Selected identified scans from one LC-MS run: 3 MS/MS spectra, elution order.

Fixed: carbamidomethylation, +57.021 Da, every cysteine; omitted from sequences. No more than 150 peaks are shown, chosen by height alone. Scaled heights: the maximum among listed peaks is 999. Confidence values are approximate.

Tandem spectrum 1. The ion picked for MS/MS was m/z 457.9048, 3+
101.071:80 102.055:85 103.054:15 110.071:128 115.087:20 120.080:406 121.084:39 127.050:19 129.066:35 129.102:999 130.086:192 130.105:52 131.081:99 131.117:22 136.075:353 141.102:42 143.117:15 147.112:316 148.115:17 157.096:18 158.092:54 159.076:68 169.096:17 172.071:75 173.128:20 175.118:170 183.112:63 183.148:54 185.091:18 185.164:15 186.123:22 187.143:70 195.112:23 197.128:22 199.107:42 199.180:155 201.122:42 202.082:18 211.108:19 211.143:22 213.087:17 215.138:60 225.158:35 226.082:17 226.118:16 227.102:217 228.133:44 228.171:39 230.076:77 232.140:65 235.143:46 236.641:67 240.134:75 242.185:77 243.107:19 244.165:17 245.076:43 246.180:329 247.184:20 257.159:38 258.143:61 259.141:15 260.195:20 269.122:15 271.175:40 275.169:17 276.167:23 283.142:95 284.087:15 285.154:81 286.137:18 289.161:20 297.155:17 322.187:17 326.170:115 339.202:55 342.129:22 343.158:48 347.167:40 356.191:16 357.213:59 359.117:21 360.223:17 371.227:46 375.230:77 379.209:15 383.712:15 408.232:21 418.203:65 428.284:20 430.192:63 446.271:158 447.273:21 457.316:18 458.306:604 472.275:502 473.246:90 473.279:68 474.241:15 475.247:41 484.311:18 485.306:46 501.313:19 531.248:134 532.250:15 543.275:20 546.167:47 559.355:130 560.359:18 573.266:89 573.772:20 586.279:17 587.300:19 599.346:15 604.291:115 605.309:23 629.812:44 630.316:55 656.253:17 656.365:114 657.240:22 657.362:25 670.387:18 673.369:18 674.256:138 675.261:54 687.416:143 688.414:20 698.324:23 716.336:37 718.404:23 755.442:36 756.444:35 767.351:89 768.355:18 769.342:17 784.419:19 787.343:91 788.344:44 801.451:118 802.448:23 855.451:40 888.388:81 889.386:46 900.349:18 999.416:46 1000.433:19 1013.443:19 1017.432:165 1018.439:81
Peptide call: ILKEGDEDPEVK - high
Cleavages seen: 10 of 11
Residues the ladder does not order: P9-E10
Assignments: 102.06 [E immonium]; 129.10 [y1-H2O]; 130.09 [y1-NH3]; 130.11 [y1-H2O 13C]; 147.11 [y1]; 148.12 [y1 13C]; 199.18 [a2]; 228.17 [y2-H2O]; 236.64 [y4++]; 246.18 [y2]; 247.18 [y2 13C]; 271.18 [b5++]; 285.15 [y5-H2O++]; 326.17 [internal PEV]; 342.13 [internal EDP]; 357.21 [y3-H2O]; 371.23 [internal LKE]; 430.19 [internal KEGD]; 472.28 [y4]; 473.28 [y4 13C]; 484.31 [b4]; 573.27 [y10++]; 573.77 [y10++ 13C]; 587.30 [y5]; 604.29 [b11-H2O++]; 629.81 [y11++]; 630.32 [y11++ 13C]; 656.37 [b6]; 698.32 [y6-H2O]; 716.34 [y6]; 888.39 [y8]; 889.39 [y8 13C]; 999.42 [y9-H2O]; 1017.43 [y9]; 1018.44 [y9 13C]

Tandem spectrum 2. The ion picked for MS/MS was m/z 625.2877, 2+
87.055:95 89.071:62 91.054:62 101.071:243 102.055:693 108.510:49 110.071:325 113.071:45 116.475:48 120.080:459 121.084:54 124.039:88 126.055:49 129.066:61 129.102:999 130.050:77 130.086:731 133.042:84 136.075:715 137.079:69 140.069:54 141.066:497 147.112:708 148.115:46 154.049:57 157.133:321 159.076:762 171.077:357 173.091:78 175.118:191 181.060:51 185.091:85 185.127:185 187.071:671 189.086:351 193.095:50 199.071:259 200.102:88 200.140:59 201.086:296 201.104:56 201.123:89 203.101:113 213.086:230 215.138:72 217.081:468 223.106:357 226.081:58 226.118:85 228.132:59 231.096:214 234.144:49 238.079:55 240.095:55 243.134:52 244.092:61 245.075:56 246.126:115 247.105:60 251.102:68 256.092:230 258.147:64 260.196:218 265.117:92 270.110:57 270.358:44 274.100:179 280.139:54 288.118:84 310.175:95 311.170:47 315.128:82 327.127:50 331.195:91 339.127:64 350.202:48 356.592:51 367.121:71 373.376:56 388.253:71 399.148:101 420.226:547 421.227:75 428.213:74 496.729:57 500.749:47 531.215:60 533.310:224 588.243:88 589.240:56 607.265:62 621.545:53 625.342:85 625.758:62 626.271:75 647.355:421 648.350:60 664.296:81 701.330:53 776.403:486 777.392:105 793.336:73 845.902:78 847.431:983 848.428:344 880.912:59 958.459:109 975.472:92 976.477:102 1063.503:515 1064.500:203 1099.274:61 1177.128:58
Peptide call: GESEAENLCIK - high
Cleavages seen: 8 of 10
Residues the ladder does not order: G1-E2, A5-E6
Assignments: 87.06 [N immonium]; 102.06 [E immonium]; 129.10 [y1-H2O]; 130.09 [y1-NH3]; 133.04 [C(cam) immonium]; 147.11 [y1]; 148.12 [y1 13C]; 159.08 [a2]; 187.07 [b2]; 256.09 [b3-H2O]; 260.20 [y2]; 270.11 [internal SEA-H2O]; 274.10 [b3]; 288.12 [internal SEA]; 315.13 [internal AEN]; 420.23 [y3]; 421.23 [y3 13C]; 428.21 [internal AENL]; 533.31 [y4]; 647.36 [y5]; 847.43 [y7]; 848.43 [y7 13C]; 958.46 [y8-H2O]; 976.48 [y8]; 1063.50 [y9]; 1064.50 [y9 13C]

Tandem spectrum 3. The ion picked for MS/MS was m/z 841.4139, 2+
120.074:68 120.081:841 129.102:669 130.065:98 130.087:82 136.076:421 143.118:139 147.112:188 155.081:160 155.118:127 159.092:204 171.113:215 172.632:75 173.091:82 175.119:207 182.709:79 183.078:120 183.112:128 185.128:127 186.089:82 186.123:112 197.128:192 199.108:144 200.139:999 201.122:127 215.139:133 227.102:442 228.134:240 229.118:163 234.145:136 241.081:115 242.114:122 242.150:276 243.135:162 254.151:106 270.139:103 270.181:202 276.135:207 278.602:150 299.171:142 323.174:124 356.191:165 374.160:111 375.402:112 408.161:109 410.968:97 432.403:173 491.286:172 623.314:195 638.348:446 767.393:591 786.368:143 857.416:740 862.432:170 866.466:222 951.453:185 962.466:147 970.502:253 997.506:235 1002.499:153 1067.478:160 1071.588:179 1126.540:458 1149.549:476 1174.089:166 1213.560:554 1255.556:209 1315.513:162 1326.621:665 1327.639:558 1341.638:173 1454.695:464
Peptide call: NIQAEEMVEFSSGLK - fairly high
Cleavages seen: 9 of 14
Residues the ladder does not order: N1-I2, A4-E5, S11-L14
Assignments: 120.08 [F immonium]; 129.10 [y1-H2O]; 130.09 [y1-NH3]; 147.11 [y1]; 200.14 [a2]; 228.13 [b2]; 356.19 [b3]; 491.29 [y5]; 638.35 [y6]; 767.39 [y7]; 866.47 [y8]; 997.51 [y9]; 1126.54 [y10]; 1326.62 [y12]; 1454.70 [y13]

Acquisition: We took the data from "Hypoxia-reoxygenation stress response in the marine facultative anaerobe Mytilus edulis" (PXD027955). Sample source (organism): Mytilus edulis. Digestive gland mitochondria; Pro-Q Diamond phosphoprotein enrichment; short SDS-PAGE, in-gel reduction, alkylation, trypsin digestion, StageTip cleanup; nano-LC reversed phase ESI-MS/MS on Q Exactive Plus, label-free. Conditions of this sample: material: digestive gland mitochondria; extract: phosphoprotein enrichment; treatment: hypoxia-reoxygenation (10 min anoxia, 15 min reoxygenation). Proteolysis: trypsin.